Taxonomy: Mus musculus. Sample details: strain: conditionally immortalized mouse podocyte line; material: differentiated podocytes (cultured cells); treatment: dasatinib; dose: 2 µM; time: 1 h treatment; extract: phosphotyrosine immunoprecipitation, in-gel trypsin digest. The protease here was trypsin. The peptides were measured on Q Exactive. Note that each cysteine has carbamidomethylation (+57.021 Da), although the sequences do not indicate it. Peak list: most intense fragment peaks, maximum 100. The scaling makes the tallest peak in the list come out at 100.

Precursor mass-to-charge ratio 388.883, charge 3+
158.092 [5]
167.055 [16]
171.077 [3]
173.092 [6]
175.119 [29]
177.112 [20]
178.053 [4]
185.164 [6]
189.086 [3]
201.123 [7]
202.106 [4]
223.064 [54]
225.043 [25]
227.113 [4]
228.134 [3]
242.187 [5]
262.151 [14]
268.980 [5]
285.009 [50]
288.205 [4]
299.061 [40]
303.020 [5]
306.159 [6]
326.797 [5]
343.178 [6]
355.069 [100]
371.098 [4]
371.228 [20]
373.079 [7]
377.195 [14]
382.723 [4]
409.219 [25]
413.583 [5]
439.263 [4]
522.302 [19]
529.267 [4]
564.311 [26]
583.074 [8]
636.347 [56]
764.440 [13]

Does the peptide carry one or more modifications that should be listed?
No, none.

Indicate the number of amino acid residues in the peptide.
A total of 10 residues.

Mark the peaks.
175.119  y1 +R
262.151  y2 +S
409.219  y3 +F
522.302  y4 +L
636.347  y5 +N
764.440  y6 +K
382.723  y6++
439.263  y7++ +L
173.092  b2 +AT
158.092  y1-NH3

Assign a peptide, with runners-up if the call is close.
{"ATDLKNLFSR": "firm"}